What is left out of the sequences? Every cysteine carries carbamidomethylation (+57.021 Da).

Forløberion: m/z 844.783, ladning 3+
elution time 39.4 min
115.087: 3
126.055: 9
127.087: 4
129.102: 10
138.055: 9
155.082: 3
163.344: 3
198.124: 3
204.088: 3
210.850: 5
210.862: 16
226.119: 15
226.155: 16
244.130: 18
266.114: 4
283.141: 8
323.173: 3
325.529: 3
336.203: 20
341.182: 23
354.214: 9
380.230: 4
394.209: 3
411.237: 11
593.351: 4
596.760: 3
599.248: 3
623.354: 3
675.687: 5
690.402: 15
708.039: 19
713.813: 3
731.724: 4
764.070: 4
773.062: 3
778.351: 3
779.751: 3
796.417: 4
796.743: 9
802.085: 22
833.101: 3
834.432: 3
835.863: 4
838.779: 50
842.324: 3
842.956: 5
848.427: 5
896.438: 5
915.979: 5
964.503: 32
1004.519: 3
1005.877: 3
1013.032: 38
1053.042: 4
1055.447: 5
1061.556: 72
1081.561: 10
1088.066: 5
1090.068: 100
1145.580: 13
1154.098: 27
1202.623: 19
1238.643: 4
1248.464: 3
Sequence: KPQGPPPPPQGGRPHRPPQGQPPQ
Confidence: 0.99
Mods: none | Chemical formula: C112H174N38O30 | Bond coverage: 12 of 23 | Protein: Basic salivary proline-rich protein 3 (PRB3, Q04118) | Location: 328-351 | Species: Homo sapiens
Annotated peaks: [(127.09, "int. GP-CO"), (155.08, "int. GP"), (226.12, "y2-H2O"), (226.16, "b2"), (244.13, "y2"), (283.14, "int. PQG"), (323.17, "y3-H2O"), (336.20, "b3-H2O"), (341.18, "y3"), (354.21, "b3"), (394.21, "b4-NH3"), (411.24, "b4"), (802.09, "y23(3+)"), (838.78, "precursor-H2O(3+)"), (842.96, "b16(2+)"), (848.43, "y8"), (915.98, "y17(2+)"), (964.50, "y18(2+)"), (1004.52, "y9"), (1013.03, "y19(2+)"), (1053.04, "y20-NH3(2+)"), (1061.56, "y20(2+)"), (1088.07, "b21-NH3(2+)"), (1090.07, "y21(2+)"), (1145.58, "y22-NH3(2+)"), (1154.10, "y22(2+)"), (1202.62, "y23(2+)"), (1238.64, "y11")]

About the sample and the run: Sample organism: Homo sapiens. Sample details: material: stimulated saliva; extract: LysC and trypsin digest; method: nano-LC C18 reversed phase, Q Exactive HF, top12 DDA HCD. The technique used to fragment the peptides was HCD.